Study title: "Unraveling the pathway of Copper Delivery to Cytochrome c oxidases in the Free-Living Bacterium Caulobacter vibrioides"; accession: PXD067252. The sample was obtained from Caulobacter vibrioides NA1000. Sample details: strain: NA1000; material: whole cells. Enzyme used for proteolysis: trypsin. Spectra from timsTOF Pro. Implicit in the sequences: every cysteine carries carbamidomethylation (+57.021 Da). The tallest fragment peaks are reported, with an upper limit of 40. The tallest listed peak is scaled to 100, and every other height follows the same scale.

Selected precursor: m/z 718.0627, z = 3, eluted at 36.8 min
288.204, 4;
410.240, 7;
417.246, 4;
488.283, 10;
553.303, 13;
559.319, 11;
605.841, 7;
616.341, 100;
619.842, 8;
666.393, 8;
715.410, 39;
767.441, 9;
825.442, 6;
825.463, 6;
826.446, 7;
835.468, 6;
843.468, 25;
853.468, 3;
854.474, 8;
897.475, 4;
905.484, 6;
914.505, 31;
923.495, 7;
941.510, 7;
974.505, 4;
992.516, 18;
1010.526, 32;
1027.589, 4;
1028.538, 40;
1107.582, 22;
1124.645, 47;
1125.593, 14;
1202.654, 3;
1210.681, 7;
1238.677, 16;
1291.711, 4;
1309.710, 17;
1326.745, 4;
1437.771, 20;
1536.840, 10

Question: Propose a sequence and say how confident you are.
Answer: IARPDLTSSSPIAQVGAAELR (high)

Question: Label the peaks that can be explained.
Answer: 288.20 -> y2 | 410.24 -> int. PIAQ | 417.25 -> y3 | 488.28 -> y4 | 559.32 -> y5 | 616.34 -> y6 | 619.84 -> b12++ | 666.39 -> b6 | 715.41 -> y7 | 767.44 -> b7 | 825.46 -> y8-H2O | 826.45 -> y8-NH3 | 843.47 -> y8 | 854.47 -> b8 | 897.48 -> y9-NH3 | 914.51 -> y9 | 923.50 -> b9-H2O | 941.51 -> b9 | 1010.53 -> b10-H2O | 1027.59 -> y10 | 1028.54 -> b10 | 1107.58 -> b11-H2O | 1124.65 -> y11 | 1125.59 -> b11 | 1210.68 -> a12 | 1238.68 -> b12 | 1291.71 -> b13-H2O | 1309.71 -> b13 | 1437.77 -> b14 | 1536.84 -> b15

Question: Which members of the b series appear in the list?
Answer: b6, b7, b8, b9, b10, b11, b12, b13, b14 and b15.

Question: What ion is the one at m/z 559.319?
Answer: The ion at m/z 559.319 is y5, corresponding to the last 5 residues (AAELR), charge 1+.

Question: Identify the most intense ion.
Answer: Peak at m/z 616.341, assigned y6: the last 6 residues (GAAELR), charge 1+.